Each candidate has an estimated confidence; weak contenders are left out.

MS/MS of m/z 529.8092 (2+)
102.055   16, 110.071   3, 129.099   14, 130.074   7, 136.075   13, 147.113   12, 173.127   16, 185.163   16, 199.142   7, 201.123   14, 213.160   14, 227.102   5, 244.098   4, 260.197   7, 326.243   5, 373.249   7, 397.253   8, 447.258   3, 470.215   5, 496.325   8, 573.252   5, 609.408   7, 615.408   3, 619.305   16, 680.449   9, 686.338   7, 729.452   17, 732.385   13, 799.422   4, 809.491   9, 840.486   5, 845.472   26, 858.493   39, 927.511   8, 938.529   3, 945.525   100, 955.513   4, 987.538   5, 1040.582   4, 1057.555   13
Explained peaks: 147.113 y1 +K; 260.197 y2 +I; 615.408 y5 +ELL; 729.452 y6 +N; 858.493 y7 +E; 945.525 y8 +S; 201.123 b2 +IS; 573.252 b5 +ENE; 686.338 b6 +L; 799.422 b7 +L; 840.486 y7-H2O; 927.511 y8-H2O; 173.127 a2; 102.055 imm E
What it could be: {"ISENELLIK": "99%"}
Molecular formula: C47H83N11O16
Theoretical neutral mass: 1057.6019 Da
Mass error: +1.8 ppm
Share of listed intensity explained: 52%
Cleavages seen: 8 of 8
Neutral mass: 1057.604 Da
Order not fixed by the main ion series: none

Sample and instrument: Proteins were proteolysed with trypsin.